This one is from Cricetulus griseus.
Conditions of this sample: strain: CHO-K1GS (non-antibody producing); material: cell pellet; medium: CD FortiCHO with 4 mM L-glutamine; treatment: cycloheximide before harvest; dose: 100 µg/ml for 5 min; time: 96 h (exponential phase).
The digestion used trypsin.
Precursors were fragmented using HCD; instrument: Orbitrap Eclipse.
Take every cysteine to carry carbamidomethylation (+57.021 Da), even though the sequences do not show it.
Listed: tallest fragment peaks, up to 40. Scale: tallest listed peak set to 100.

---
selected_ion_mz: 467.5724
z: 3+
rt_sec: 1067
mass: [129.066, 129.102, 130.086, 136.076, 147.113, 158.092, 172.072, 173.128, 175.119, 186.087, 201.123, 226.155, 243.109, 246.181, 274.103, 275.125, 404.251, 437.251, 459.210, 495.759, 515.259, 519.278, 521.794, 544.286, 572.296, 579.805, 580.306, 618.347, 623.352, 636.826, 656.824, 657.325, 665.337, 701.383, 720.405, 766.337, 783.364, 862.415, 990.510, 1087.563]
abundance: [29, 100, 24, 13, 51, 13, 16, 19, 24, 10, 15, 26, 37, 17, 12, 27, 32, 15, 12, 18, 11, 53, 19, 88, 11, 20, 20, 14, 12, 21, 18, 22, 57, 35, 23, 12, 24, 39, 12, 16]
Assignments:
m/z 129.066: b2
m/z 129.102: y1-H2O
m/z 130.086: y1-NH3
m/z 147.113: y1
m/z 158.092: int(NA-CO)
m/z 172.072: int(GN)
m/z 186.087: int(NA)
m/z 226.155: int(PK)
m/z 243.109: b3
m/z 246.181: y2
m/z 274.103: int(DSA)
m/z 404.251: y4
m/z 495.759: y9^2+
m/z 519.278: y5
m/z 544.286: y10^2+
m/z 579.805: y11^2+
m/z 580.306: y11^2+ isotope
m/z 618.347: y6
m/z 636.826: y12^2+
m/z 656.824: y13-NH3^2+
m/z 657.325: y13-NH3^2+ isotope
m/z 665.337: y13^2+
m/z 766.337: b8-NH3
m/z 783.364: b8
m/z 862.415: y8
m/z 990.510: y9
m/z 1087.563: y10
Candidates, best first:
#1 AGNAPKDEVDSAVK [99%]
Chemical formula: C58H97N17O23; Theoretical neutral mass: 1399.6943 Da; Error: +0.7 ppm; Bond coverage: 11 of 13; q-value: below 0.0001; Protein: Tryptophan--tRNA ligase, cytoplasmic (Wars1, A0A8C2MNR7); Residues: 32-45; Organism: Cricetulus griseus; Measured neutral mass: 1399.695 Da; Order taken from the database: D7-E8, S11-A12